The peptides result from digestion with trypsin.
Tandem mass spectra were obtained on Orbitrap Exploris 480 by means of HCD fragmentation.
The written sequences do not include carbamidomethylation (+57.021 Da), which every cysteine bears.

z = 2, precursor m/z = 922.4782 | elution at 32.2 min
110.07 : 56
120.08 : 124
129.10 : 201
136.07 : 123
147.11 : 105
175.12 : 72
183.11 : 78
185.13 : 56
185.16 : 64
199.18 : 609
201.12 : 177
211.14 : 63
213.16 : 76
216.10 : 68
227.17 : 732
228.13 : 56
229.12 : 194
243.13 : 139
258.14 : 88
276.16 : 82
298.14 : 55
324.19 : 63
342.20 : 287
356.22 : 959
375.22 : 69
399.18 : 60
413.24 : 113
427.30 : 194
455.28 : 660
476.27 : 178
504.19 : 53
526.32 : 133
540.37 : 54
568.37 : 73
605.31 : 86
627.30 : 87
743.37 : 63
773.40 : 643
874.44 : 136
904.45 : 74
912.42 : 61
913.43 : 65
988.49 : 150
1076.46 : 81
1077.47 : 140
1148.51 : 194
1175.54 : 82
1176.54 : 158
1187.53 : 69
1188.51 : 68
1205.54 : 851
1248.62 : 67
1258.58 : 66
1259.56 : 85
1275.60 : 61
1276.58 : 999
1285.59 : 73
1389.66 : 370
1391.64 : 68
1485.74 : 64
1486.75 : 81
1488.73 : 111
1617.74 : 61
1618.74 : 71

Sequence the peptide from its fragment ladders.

Precursor m/z 922.4782, charge 2+, neutral mass 1842.942 Da.

y ions, from the C-terminus, starting at water plus a proton (19.018):
y1 147.11: +128.09 = K
y2 276.16: +129.05 = E
y3 375.22: +99.06 = V
y4 476.27: +101.05 = T
y5 605.31: +129.04 = E
y7 773.40: +168.09 = possibly A + P
y8 874.44: +101.04 = T
y9 988.49: +114.05 = N
y10 1148.51: +160.02 = C(+57.02)
y11 1205.54: +57.03 = G
y12 1276.58: +71.04 = A
y13 1389.66: +113.08 = L/I
y14 1488.73: +99.07 = V
Between the last y ion and the whole peptide (MH+): 355.22 = an unassigned stretch

Reading the b ions from the N-terminus, with a proton (1.007) as the start:
b2 227.17: +226.16 = tentatively L/I + L/I
b3 356.22: +129.05 = E
b4 455.28: +99.06 = V
b5 568.37: +113.09 = L/I

The steps fix (226.16 Da)EVLAGCNT(168.09 Da)ETVEK, where a mass stands for residues that they leave open. I and L are not distinguished.

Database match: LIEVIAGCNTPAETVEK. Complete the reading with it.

226.16 = LI (calculated 226.168)
168.09 = PA (calculated 168.090)
Its calculated mass is 1842.940 Da, and the precursor gives 1842.942.

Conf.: 0.99
Assignments: 147.11 (y1); 276.16 (y2); 375.22 (y3); 476.27 (y4); 605.31 (y5); 773.40 (y7); 874.44 (y8); 988.49 (y9); 1148.51 (y10); 1205.54 (y11); 1276.58 (y12); 1389.66 (y13); 1488.73 (y14); 227.17 (b2); 356.22 (b3); 455.28 (b4); 568.37 (b5); 129.10 (y1-H2O); 258.14 (y2-H2O); 1187.53 (y11-H2O); 1188.51 (y11-NH3); 1259.56 (y12-NH3); 199.18 (a2); 183.11 (int TV-H2O); 185.13 (int IA); 185.16 (int VI-CO); 201.12 (int TV); 213.16 (int VI); 216.10 (int NT); 229.12 (int EV); 243.13 (int IE); 298.14 (int PAE); 324.19 (int IEV-H2O); 342.20 (int IEV); 399.18 (int TPAE); 413.24 (int EVIA); 627.30 (int PAETVE)